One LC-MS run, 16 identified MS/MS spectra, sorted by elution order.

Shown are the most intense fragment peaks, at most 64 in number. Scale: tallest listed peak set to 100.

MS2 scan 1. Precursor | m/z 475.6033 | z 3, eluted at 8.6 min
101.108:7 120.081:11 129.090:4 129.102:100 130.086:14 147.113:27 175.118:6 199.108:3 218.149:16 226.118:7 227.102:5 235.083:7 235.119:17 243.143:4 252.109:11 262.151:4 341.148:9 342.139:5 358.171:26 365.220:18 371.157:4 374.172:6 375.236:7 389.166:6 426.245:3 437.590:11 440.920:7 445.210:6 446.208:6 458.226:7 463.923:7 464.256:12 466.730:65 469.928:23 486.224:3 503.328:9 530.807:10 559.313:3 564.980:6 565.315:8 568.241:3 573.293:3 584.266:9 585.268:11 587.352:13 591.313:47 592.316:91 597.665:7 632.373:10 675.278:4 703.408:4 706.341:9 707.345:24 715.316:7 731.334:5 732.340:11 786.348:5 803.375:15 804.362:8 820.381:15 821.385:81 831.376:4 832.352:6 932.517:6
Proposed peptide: NHLKQTAEKLSR (prob. 90%)
Error: -1.0 ppm | Bonds covered: 10 of 11 | Source protein: Universal stress protein (Amuc_0071, B2ULC7) | Protein's organism: Akkermansia muciniphila | Observed mass: 1423.788 Da
Peaks accounted for:
175.118  y(1)
262.151  y(2)
375.236  y(3)
503.328  y(4)
632.373  y(5)
703.408  y(6)
932.517  y(8)
530.807  y(9)²⁺
587.352  y(10)²⁺
437.590  y(11)³⁺
252.109  b(2)
235.083  b(2)-NH3
469.928  prec-NH3³⁺
101.108  K immonium
Another precursor seems to contribute: KNDPEFAK [z=2] - y(1) 147.113, y(2) 218.149, b(2) 243.143, b(3) 358.171, y(3) 365.220, b(5) 584.266, y(5) 591.313, y(6) 706.341, b(6) 731.334, y(7) 820.381

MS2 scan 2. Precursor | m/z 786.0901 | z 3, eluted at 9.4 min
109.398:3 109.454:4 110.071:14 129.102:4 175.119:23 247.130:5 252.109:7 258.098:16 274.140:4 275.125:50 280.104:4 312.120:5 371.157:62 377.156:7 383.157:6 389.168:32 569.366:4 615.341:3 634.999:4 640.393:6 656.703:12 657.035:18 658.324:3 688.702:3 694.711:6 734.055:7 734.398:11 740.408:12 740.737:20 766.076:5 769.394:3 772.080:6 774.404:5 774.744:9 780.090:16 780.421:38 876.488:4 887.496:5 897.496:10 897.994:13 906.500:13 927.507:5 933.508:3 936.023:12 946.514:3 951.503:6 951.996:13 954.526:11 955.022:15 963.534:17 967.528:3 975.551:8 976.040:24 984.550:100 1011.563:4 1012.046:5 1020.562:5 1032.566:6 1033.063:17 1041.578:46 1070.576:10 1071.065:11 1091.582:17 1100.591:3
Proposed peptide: HHNPPPPPPRPPHRPQWRR (prob. 90%)
Error: +0.4 ppm | Bonds covered: 7 of 18 | Source protein: Uncharacterized protein (Amuc_1057, B2UQZ8) | Protein's organism: Akkermansia muciniphila | Observed mass: 2355.248 Da
Peaks accounted for:
175.119  y(1)
615.341  y(9)²⁺
887.496  y(14)²⁺
936.023  y(15)²⁺
984.550  y(16)²⁺
656.703  y(16)³⁺
1041.578  y(17)²⁺
740.408  y(18)³⁺
275.125  b(2)
389.168  b(3)
1091.582  b(18)²⁺
927.507  y(15)-NH3²⁺
976.040  y(16)-NH3²⁺
1033.063  y(17)-NH3²⁺
371.157  b(3)-H2O
247.130  a(2)
780.090  prec-H2O³⁺
780.421  prec-NH3³⁺
252.109  internal HN
110.071  H immonium
657.035  y(16)³⁺+i
740.737  y(18)³⁺+i

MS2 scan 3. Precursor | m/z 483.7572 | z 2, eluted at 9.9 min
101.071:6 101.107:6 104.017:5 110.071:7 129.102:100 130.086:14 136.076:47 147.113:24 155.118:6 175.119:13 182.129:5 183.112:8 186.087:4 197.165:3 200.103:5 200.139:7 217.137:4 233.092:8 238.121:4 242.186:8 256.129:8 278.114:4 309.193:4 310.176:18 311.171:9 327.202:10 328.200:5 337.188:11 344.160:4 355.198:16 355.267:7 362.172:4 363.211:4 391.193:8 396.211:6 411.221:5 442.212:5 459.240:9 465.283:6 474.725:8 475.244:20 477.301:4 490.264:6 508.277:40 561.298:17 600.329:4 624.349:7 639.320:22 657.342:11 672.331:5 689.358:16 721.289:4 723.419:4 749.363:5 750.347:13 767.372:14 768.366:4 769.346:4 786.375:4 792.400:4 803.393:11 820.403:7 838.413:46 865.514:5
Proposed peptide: KAQMPTYK (prob. 99%)
Error: -0.6 ppm | Bonds covered: 7 of 7 | Observed mass: 965.500 Da
Peaks accounted for:
147.113  y(1)
310.176  y(2)
411.221  y(3)
508.277  y(4)
639.320  y(5)
767.372  y(6)
838.413  y(7)
200.139  b(2)
328.200  b(3)
459.240  b(4)
657.342  b(6)
820.403  b(7)
129.102  y(1)-H2O
130.086  y(1)-NH3
490.264  y(4)-H2O
749.363  y(6)-H2O
750.347  y(6)-NH3
182.129  b(2)-H2O
183.112  b(2)-NH3
311.171  b(3)-NH3
442.212  b(4)-NH3
101.107  a(1)
475.244  prec-NH3²⁺
200.103  internal AQ
344.160  internal PTY-H2O
362.172  internal PTY
101.071  Q immonium
136.076  Y immonium

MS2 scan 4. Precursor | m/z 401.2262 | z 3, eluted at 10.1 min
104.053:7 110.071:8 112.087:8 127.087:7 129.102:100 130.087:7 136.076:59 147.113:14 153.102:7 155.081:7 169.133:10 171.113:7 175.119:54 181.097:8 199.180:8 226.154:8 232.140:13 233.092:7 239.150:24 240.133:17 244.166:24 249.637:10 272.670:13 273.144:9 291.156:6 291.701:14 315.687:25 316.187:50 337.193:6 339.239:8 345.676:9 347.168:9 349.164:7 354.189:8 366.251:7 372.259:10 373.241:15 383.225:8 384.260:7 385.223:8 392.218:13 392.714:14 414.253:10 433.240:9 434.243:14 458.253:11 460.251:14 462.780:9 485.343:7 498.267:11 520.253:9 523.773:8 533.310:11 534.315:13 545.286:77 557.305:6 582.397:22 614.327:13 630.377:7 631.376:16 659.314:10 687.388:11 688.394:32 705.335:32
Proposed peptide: RDITAGKLDGR (prob. 90%)
Error: -0.6 ppm | Bonds covered: 7 of 10 | Source protein: Ribonuclease PH (rph, B2UNC2) | Protein's organism: Akkermansia muciniphila | Observed mass: 1200.657 Da
Peaks accounted for:
175.119  y(1)
232.140  y(2)
347.168  y(3)
460.251  y(4)
385.223  b(3)
557.305  b(5)
614.327  b(6)
112.087  R-NH3 immonium

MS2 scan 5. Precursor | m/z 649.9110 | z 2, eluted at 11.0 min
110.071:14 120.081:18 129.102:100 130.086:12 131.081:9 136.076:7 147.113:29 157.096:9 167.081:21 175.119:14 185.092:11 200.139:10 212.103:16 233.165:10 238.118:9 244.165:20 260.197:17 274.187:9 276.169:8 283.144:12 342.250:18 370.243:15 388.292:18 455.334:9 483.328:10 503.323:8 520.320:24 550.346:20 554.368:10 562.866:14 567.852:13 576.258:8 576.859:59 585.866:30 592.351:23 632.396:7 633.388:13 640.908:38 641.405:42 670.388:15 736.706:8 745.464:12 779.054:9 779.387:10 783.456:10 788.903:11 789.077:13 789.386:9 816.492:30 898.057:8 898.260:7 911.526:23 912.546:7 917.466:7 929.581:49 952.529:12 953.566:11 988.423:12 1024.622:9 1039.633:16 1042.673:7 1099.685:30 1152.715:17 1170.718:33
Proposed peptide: KAQEAKKAAILK (prob. 90%)
Error: -0.6 ppm | Bonds covered: 4 of 11 | Observed mass: 1297.807 Da
Peaks accounted for:
147.113  y(1)
260.197  y(2)
1099.685  y(10)
550.346  y(10)²⁺
1170.718  y(11)
585.866  y(11)²⁺
200.139  b(2)
1039.633  b(10)
520.320  b(10)²⁺
1152.715  b(11)
576.859  b(11)²⁺
129.102  y(1)-H2O
130.086  y(1)-NH3
567.852  b(11)-H2O²⁺
640.908  prec-H2O²⁺
641.405  prec-NH3²⁺

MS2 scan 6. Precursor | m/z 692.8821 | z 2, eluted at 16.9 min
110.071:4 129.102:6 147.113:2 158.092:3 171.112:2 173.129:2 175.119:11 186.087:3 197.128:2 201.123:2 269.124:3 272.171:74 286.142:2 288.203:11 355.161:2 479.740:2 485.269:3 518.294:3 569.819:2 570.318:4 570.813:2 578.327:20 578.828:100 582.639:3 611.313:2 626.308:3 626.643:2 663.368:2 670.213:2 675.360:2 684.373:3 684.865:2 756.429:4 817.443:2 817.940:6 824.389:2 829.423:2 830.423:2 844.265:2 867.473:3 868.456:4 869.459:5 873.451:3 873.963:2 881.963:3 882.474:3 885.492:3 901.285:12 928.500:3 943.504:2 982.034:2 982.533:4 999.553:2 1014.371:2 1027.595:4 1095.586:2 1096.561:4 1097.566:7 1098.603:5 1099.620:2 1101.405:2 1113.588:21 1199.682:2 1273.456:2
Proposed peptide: NATAGTLKQLDPR (prob. 99%)
Error: +1.9 ppm | Bonds covered: 6 of 12 | Source protein: DNA ligase (ligA, B2UL69) | Protein's organism: Akkermansia muciniphila | Observed mass: 1383.750 Da
Peaks accounted for:
175.119  y(1)
272.171  y(2)
756.429  y(6)
1027.595  y(9)
1199.682  y(11)
186.087  b(2)
885.492  b(9)
1113.588  b(11)
269.124  b(3)-H2O
611.313  b(7)-H2O
867.473  b(9)-H2O
868.456  b(9)-NH3
1095.586  b(11)-H2O
1096.561  b(11)-NH3
158.092  a(2)
684.373  prec-NH3²⁺
485.269  internal KQLD

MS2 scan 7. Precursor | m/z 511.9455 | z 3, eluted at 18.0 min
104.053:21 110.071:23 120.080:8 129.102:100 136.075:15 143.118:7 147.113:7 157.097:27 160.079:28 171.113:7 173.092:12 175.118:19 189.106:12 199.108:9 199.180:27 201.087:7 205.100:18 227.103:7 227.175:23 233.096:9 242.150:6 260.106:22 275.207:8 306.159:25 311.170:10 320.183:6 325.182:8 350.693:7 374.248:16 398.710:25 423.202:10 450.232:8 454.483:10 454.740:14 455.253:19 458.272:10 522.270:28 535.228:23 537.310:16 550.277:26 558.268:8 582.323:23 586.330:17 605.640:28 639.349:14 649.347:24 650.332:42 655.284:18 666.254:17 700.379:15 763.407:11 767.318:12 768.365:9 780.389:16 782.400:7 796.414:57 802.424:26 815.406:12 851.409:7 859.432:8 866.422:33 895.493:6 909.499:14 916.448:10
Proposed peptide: EAAVAALKGADFDKK (prob. 90%)
Error: -3.4 ppm | Bonds covered: 7 of 14 | Source protein: Methylmalonyl-CoA mutase (Amuc_1984, B2UNS9) | Protein's organism: Akkermansia muciniphila | Observed mass: 1532.815 Da
Peaks accounted for:
147.113  y(1)
275.207  y(2)
537.310  y(4)
780.389  y(7)
454.740  y(8)²⁺
582.323  y(11)²⁺
201.087  b(2)
129.102  y(1)-H2O
173.092  a(2)
120.080  F immonium
Another precursor seems to contribute: GVCLQVM(+15.99)TR [z=2] - b(2) 157.097, y(1) 175.118, b(3) 260.106, y(3) 423.202, y(4) 522.270, y(5) 650.332, y(7) 866.422

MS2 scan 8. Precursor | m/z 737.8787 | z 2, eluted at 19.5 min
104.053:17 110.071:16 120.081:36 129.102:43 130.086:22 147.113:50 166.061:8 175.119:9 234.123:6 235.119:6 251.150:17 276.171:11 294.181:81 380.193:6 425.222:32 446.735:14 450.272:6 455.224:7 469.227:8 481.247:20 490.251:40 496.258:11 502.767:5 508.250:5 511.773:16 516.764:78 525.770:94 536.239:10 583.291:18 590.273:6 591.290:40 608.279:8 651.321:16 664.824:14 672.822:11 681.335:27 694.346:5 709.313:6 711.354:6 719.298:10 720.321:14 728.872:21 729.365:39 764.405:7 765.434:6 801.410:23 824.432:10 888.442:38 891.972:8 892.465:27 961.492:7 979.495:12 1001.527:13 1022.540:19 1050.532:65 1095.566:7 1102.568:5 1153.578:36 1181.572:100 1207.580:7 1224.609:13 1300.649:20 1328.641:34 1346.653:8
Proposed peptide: IHERDLQSAMFK (prob. 99%)
Error: +2.0 ppm | Bonds covered: 10 of 11 | Source protein: Aspartate--tRNA(Asp/Asn) ligase (aspS, B2UKU7) | Protein's organism: Akkermansia muciniphila | Observed mass: 1473.743 Da
Peaks accounted for:
147.113  y(1)
294.181  y(2)
425.222  y(3)
496.258  y(4)
583.291  y(5)
711.354  y(6)
824.432  y(7)
1095.566  y(9)
1224.609  y(10)
681.335  y(11)²⁺
251.150  b(2)
380.193  b(3)
651.321  b(5)
764.405  b(6)
892.465  b(7)
446.735  b(7)²⁺
979.495  b(8)
490.251  b(8)²⁺
1050.532  b(9)
525.770  b(9)²⁺
1181.572  b(10)
591.290  b(10)²⁺
1328.641  b(11)
664.824  b(11)²⁺
129.102  y(1)-H2O
130.086  y(1)-NH3
276.171  y(2)-H2O
1207.580  y(10)-NH3
672.822  y(11)-NH3²⁺
961.492  b(8)-H2O
481.247  b(8)-H2O²⁺
516.764  b(9)-H2O²⁺
1022.540  a(9)
1153.578  a(10)
1300.649  a(11)
728.872  prec-H2O²⁺
729.365  prec-NH3²⁺
104.053  M immonium
110.071  H immonium
120.081  F immonium
Another precursor seems to contribute: LGSNTISPEGETIR [z=2] - y(1) 175.119, y(7) 801.410, y(8) 888.442, y(9) 1001.527, y(10) 1102.568

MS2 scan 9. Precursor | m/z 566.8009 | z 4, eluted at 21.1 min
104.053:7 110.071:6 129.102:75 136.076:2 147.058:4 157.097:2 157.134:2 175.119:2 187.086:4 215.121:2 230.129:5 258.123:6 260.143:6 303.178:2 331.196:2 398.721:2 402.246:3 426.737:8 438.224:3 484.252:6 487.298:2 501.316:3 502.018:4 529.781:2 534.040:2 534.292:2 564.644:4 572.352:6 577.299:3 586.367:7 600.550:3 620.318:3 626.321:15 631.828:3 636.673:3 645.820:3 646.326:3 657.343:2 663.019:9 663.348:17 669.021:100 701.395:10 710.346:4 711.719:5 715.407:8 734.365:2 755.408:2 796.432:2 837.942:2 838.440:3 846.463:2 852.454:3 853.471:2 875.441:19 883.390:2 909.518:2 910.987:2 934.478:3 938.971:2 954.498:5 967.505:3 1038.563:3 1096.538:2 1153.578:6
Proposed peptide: MKPSEIRNVLEDHEVRPSK (prob. 99%)
Error: +0.1 ppm | Bonds covered: 12 of 18 | Source protein: Ribosomal RNA small subunit methyltransferase A (rsmA, B2UR67) | Protein's organism: Akkermansia muciniphila | Observed mass: 2263.174 Da
Peaks accounted for:
331.196  y(3)
487.298  y(4)
586.367  y(5)
715.407  y(6)
426.737  y(7)²⁺
967.505  y(8)
484.252  y(8)²⁺
1096.538  y(9)
846.463  y(14)²⁺
564.644  y(14)³⁺
910.987  y(15)²⁺
954.498  y(16)²⁺
636.673  y(16)³⁺
669.021  y(17)³⁺
502.018  y(17)⁴⁺
711.719  y(18)³⁺
534.040  y(18)⁴⁺
260.143  b(2)
129.102  y(1)-H2O
157.097  y(3)-H2O²⁺
646.326  y(11)-NH3²⁺
837.942  y(14)-NH3²⁺
104.053  M immonium
110.071  H immonium
534.292  y(18)⁴⁺+i
838.440  y(14)-NH3²⁺+i

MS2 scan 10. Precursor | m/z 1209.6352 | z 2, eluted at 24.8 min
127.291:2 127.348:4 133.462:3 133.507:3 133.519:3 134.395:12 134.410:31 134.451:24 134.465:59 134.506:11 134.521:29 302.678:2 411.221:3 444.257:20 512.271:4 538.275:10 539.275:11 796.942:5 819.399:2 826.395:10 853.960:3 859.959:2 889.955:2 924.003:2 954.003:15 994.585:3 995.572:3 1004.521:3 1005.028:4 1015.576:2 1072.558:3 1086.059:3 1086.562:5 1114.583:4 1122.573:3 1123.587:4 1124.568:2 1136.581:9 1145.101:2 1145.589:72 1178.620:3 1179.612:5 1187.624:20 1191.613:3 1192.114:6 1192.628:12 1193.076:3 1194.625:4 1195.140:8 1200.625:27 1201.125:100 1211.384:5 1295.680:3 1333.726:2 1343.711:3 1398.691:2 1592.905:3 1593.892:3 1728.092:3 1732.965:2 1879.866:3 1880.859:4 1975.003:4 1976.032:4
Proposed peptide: SVTRPPLSREQVLENAETYTK (prob. 90%)
Error: +0.3 ppm | Bonds covered: 8 of 20 | Source protein: Tyrosine--tRNA ligase (Amuc_0140, B2ULU0) | Protein's organism: Akkermansia muciniphila | Observed mass: 2417.256 Da
Peaks accounted for:
411.221  y(3)
512.271  y(4)
826.395  y(7)
1975.003  y(17)
444.257  b(4)
994.585  b(9)
796.942  b(14)²⁺
853.960  b(15)²⁺
954.003  b(17)²⁺
1004.521  b(18)²⁺
1086.059  b(19)²⁺
1136.581  b(20)²⁺
1333.726  b(12)-NH3
1200.625  prec-H2O²⁺
1201.125  prec-NH3²⁺
1005.028  b(18)²⁺+i
1086.562  b(19)²⁺+i

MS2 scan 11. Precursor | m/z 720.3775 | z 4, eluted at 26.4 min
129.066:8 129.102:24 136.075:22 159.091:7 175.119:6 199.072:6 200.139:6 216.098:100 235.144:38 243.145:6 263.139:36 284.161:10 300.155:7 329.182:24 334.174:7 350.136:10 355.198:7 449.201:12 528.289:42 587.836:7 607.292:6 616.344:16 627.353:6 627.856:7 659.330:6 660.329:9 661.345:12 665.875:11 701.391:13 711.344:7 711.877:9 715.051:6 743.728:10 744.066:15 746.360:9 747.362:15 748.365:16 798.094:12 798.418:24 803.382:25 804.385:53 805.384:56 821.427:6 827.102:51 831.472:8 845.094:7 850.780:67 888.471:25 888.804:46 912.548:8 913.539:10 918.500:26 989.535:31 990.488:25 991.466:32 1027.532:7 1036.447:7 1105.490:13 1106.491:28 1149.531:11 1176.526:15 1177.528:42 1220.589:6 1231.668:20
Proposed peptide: TNIASYSCRPGDVIAVGGKASSQQLVTR (prob. 90%)
Error: +1.5 ppm | Bonds covered: 13 of 27 | Source protein: Small ribosomal subunit protein uS4 (rpsD, B2UNG3) | Protein's organism: Akkermansia muciniphila | Observed mass: 2877.481 Da
Peaks accounted for:
175.119  y(1)
831.472  y(7)
918.500  y(8)
989.535  y(9)
587.836  y(11)²⁺
1231.668  y(12)
616.344  y(12)²⁺
665.875  y(13)²⁺
701.391  y(14)²⁺
743.728  y(22)³⁺
798.094  y(23)³⁺
827.102  y(24)³⁺
850.780  y(25)³⁺
888.471  y(26)³⁺
216.098  b(2)
329.182  b(3)
199.072  b(2)-NH3
243.145  internal GGK
136.075  Y immonium
744.066  y(22)³⁺+i
888.804  y(26)³⁺+i
Another precursor seems to contribute: VYADWGSMPANAR [z=2] - b(2) 263.139, b(3) 334.174, b(4) 449.201, y(5) 528.289, y(6) 659.330, y(7) 746.360, y(8) 803.382

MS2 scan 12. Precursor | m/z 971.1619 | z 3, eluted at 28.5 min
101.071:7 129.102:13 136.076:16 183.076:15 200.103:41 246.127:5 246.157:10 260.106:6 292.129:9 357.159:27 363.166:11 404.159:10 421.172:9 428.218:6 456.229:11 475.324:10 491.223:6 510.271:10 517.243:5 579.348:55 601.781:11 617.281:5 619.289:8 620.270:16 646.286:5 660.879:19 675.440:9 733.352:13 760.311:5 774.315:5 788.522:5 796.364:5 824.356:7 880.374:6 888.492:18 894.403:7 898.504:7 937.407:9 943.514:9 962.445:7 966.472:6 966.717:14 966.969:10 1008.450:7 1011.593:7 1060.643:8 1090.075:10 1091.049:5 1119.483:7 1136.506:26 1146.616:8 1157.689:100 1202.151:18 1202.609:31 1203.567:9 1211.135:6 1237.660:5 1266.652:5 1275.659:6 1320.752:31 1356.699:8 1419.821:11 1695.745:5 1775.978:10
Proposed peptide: AQYQEIM(+15.99)QQPMQVYPGSQLTVSKIK (prob. 99%)
Error: +0.7 ppm | Bonds covered: 14 of 24 | Source protein: Sodium ion-translocating decarboxylase, beta subunit (Amuc_0204, B2UM99) | Protein's organism: Akkermansia muciniphila | Observed mass: 2910.464 Da
Peaks accounted for:
475.324  y(4)
675.440  y(6)
788.522  y(7)
1060.643  y(10)
1157.689  y(11)
579.348  y(11)²⁺
1320.752  y(12)
660.879  y(12)²⁺
1419.821  y(13)
1775.978  y(16)
888.492  y(16)²⁺
1090.075  y(19)²⁺
1146.616  y(20)²⁺
1211.135  y(21)²⁺
1356.699  y(23)²⁺
200.103  b(2)
363.166  b(3)
491.223  b(4)
620.270  b(5)
733.352  b(6)
1008.450  b(8)
1136.506  b(9)
129.102  y(1)-H2O
943.514  y(17)-H2O²⁺
1202.609  y(21)-NH3²⁺
1266.652  y(22)-NH3²⁺
183.076  b(2)-NH3
1119.483  b(9)-NH3
260.106  internal MQ
292.129  internal QY
357.159  internal QPM
404.159  internal M(+15.99)QQ
421.172  internal YQE
456.229  internal PMQV
517.243  internal IM(+15.99)QQ
619.289  internal PMQVY
101.071  Q immonium
136.076  Y immonium

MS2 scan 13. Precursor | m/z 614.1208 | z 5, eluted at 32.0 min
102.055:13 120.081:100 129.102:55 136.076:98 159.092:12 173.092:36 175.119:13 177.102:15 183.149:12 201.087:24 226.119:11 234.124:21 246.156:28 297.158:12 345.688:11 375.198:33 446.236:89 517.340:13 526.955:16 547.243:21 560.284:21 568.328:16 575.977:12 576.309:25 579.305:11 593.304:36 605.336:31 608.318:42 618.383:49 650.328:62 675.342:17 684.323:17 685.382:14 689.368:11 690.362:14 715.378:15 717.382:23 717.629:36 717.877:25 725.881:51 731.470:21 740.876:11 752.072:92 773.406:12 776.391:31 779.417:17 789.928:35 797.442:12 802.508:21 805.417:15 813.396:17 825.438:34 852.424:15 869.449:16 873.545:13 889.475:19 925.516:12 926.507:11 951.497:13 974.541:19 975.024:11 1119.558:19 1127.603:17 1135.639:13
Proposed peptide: AEWYREGKVPLQTLRTPIDYGFAEAR (prob. 90%)
Error: -1.5 ppm | Bonds covered: 11 of 25 | Source protein: Small ribosomal subunit protein uS3 (rpsC, B2UMT3) | Protein's organism: Akkermansia muciniphila | Observed mass: 3065.568 Da
Peaks accounted for:
175.119  y(1)
246.156  y(2)
375.198  y(3)
446.236  y(4)
593.304  y(5)
297.158  y(5)²⁺
650.328  y(6)
813.396  y(7)
805.417  y(14)²⁺
869.449  y(15)²⁺
201.087  b(2)
1119.558  b(9)
560.284  b(9)²⁺
1127.603  b(19)²⁺
752.072  b(19)³⁺
825.438  b(21)³⁺
173.092  a(2)
102.055  E immonium
120.081  F immonium
136.076  Y immonium
159.092  W immonium
Another precursor seems to contribute: NFKAEVYVLTKEEGGR [z=3] - y(5) 547.243, y(6) 675.342, y(7) 776.391, b(7) 852.424, y(8) 889.475, b(8) 951.497

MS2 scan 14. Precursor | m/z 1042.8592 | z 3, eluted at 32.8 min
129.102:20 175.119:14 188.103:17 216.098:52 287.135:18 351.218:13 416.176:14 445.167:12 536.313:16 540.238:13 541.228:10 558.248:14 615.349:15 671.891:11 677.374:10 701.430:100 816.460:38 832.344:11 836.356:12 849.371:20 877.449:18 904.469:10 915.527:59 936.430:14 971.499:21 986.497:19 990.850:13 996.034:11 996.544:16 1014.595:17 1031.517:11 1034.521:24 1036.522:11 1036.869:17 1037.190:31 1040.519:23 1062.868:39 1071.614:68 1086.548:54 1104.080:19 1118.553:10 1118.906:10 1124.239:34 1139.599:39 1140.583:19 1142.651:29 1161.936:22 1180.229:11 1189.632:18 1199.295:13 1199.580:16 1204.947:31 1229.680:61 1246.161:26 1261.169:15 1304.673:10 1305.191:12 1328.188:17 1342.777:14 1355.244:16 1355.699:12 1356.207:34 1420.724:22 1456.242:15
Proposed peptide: NTAEGYNVATDKYEDLLSAGVVDPTKVTR (prob. 99%)
Error: +1.3 ppm | Bonds covered: 17 of 28 | Source protein: Chaperonin GroEL (groEL, B2UKV8) | Protein's organism: Akkermansia muciniphila | Observed mass: 3125.556 Da
Peaks accounted for:
175.119  y(1)
701.430  y(6)
351.218  y(6)²⁺
816.460  y(7)
915.527  y(8)
1014.595  y(9)
1071.614  y(10)
536.313  y(10)²⁺
1142.651  y(11)
1229.680  y(12)
615.349  y(12)²⁺
1342.777  y(13)
671.891  y(13)²⁺
996.034  y(18)²⁺
1104.080  y(20)²⁺
1139.599  y(21)²⁺
1246.161  y(23)²⁺
1356.207  y(25)²⁺
1420.724  y(26)²⁺
1456.242  y(27)²⁺
216.098  b(2)
287.135  b(3)
416.176  b(4)
849.371  b(8)
836.356  b(15)²⁺
832.344  b(8)-NH3
188.103  a(2)
1036.869  prec-H2O³⁺
1037.190  prec-NH3³⁺
996.544  y(18)²⁺+i

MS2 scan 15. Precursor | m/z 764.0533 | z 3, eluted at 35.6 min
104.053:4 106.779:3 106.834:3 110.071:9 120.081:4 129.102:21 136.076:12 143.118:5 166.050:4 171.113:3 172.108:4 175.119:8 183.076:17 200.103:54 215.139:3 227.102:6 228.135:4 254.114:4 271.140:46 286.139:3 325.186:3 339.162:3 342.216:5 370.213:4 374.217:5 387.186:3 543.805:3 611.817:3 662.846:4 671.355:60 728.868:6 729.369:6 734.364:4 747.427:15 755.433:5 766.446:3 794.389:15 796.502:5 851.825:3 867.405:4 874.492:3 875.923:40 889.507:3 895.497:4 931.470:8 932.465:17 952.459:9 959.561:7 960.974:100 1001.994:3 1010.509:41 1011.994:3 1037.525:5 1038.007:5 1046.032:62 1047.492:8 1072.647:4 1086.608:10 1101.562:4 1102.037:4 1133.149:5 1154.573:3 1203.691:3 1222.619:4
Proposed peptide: AQAVGLYMDGLFEEAHLRNR (prob. 99%)
Error: +2.5 ppm | Bonds covered: 11 of 19 | Source protein: PpiC-type peptidyl-prolyl cis-trans isomerase (Amuc_0167, B2ULW7) | Protein's organism: Akkermansia muciniphila | Observed mass: 2289.138 Da
Peaks accounted for:
175.119  y(1)
766.446  y(6)
895.497  y(7)
671.355  y(11)²⁺
728.868  y(12)²⁺
794.389  y(13)²⁺
875.923  y(14)²⁺
932.465  y(15)²⁺
960.974  y(16)²⁺
1010.509  y(17)²⁺
1046.032  y(18)²⁺
200.103  b(2)
271.140  b(3)
370.213  b(4)
1154.573  y(9)-NH3
662.846  y(11)-NH3²⁺
867.405  y(14)-NH3²⁺
952.459  y(16)-NH3²⁺
1001.994  y(17)-NH3²⁺
1037.525  y(18)-NH3²⁺
183.076  b(2)-NH3
254.114  b(3)-NH3
172.108  a(2)
342.216  a(4)
143.118  internal AV-CO
171.113  internal AV
228.135  internal AVG
286.139  internal DGL
104.053  M immonium
110.071  H immonium
120.081  F immonium
136.076  Y immonium
729.369  y(12)²⁺+i

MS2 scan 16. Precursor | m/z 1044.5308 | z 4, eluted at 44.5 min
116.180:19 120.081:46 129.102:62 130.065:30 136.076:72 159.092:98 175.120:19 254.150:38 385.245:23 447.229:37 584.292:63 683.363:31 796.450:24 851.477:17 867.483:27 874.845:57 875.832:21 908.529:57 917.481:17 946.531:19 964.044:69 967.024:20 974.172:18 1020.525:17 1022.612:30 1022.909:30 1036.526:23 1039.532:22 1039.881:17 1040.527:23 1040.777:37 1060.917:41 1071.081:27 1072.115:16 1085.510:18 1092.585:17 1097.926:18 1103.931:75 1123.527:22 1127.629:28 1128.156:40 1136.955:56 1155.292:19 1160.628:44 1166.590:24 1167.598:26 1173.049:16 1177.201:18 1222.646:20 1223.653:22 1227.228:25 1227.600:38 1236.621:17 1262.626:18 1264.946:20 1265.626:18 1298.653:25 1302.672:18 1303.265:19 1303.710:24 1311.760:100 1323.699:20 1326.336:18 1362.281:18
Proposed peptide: VTALIDQFNKMKEEGKVMDAFTFSFMGNQALVHGSQR (prob. 90%)
Error: +12.0 ppm | Bonds covered: 8 of 36 | Source protein: Tetratricopeptide TPR_2 repeat protein (Amuc_0544, B2UP12) | Protein's organism: Akkermansia muciniphila | Observed mass: 4174.094 Da
Peaks accounted for:
175.120  y(1)
447.229  y(4)
584.292  y(5)
683.363  y(6)
796.450  y(7)
867.483  y(8)
385.245  b(4)
1262.626  b(34)³⁺
1227.600  y(22)-NH3²⁺
254.150  b(3)-H2O
120.081  F immonium

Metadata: The sample was sourced from Akkermansia muciniphila ATCC BAA-835. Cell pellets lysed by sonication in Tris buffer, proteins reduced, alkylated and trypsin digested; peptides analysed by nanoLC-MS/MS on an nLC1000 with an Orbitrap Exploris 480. Recorded for this sample: strain: MucT (ATCC BAA-835); material: cells; medium: basal medium; treatment: vehicle control; time: 21 h. The protease used was trypsin. Instrument: Orbitrap Exploris 480, HCD.